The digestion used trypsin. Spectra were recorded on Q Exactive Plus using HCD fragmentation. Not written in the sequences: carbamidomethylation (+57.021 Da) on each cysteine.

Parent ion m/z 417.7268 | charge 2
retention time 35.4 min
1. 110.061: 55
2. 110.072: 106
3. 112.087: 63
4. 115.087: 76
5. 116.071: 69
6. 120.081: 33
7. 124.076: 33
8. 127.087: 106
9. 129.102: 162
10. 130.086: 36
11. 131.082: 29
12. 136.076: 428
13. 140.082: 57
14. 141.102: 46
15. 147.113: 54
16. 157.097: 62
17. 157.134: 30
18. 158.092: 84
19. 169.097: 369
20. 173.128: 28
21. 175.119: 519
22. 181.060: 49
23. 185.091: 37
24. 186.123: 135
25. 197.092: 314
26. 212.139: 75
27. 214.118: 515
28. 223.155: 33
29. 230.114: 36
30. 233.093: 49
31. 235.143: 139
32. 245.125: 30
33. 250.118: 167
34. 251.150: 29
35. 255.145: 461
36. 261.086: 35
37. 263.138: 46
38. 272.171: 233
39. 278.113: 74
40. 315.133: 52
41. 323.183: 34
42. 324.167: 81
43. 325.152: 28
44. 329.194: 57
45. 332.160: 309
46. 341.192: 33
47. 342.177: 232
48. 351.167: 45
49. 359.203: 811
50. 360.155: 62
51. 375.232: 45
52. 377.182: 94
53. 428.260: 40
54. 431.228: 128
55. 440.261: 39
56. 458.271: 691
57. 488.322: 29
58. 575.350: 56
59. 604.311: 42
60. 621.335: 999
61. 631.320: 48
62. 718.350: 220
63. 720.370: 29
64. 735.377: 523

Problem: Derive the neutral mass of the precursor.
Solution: Taking the proton mass 1.00728 off the m/z and then multiplying by 2 gives 833.439 Da.

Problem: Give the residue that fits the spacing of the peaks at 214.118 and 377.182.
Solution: The interval measures 163.064 and matches tyrosine (Y), residue mass 163.063.

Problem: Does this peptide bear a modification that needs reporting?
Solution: No.

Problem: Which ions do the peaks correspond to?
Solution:
* 112.087 = imm(R-NH3)
* 136.076 = imm(Y)
* 157.097 = int. SP-CO
* 158.092 = y(1)-NH3
* 175.119 = y(1)
* 185.091 = int. SP
* 186.123 = a(2)
* 197.092 = b(2)-NH3
* 214.118 = b(2)
* 235.143 = int. YV-CO
* 250.118 = int. NY-CO
* 255.145 = y(2)-NH3
* 263.138 = int. YV
* 272.171 = y(2)
* 278.113 = int. NY
* 341.192 = y(3)-H2O
* 342.177 = y(3)-NH3
* 359.203 = y(3)
* 360.155 = b(3)-NH3
* 377.182 = b(3)
* 440.261 = y(4)-H2O
* 458.271 = y(4)
* 604.311 = y(5)-NH3
* 621.335 = y(5)
* 718.350 = y(6)-NH3
* 735.377 = y(6)

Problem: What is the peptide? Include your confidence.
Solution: VNYVSPR
Reliability: secure

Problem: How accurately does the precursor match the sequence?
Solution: From the calculated m/z, 417.7271, an error of -0.6 ppm follows.